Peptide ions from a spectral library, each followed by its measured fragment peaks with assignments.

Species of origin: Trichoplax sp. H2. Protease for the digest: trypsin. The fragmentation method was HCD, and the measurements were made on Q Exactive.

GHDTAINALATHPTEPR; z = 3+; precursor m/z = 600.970
129.065/38
129.094/47
129.102/622
130.086/83
136.075/193
147.112/189
150.066/94
155.081/59 int TA-H2O
155.118/42
167.093/375 a2
173.093/64 int TA
173.129/67
175.119/356 y1
178.061/349
183.076/40
183.113/42
187.144/184
195.088/963 b2
200.139/50 int IN-CO
201.087/89
201.123/70
215.139/77
217.082/85 int DT
218.149/45
228.134/88 int IN
244.165/253
255.145/77 y2-NH3
260.197/44
270.108/184 int DTA-H2O
272.171/999 y2
288.120/70 int DTA
288.203/58
292.104/72 b3-H2O
298.144/38 b6^2
299.171/142 int AIN
310.115/273 b3
312.119/69
312.155/93
330.166/168
341.219/205
368.690/151 y6^2
370.207/69 int AINA
383.749/52
387.272/89
419.212/48 y7^2
423.976/37
443.255/51
454.734/60 y8^2
464.188/66 b5-H2O
482.201/59 b5
501.825/42
502.260/50 y4
515.252/47
557.305/55
589.294/151
594.964/49 precursor-H2O^3
595.282/66 b6
599.312/841 y5
603.810/48 y11^2
614.325/56
628.301/74
645.329/49
651.347/42 y12-H2O^2
660.354/49 y12^2
675.370/79
682.312/72
736.372/297 y6
758.413/185
780.367/165 b8
795.405/160 y15-NH3^2
830.438/66
837.419/230 y7
871.503/46
908.460/190 y8
959.479/163
1021.540/55 y9
1087.574/70
1320.811/47
Match confidence: confident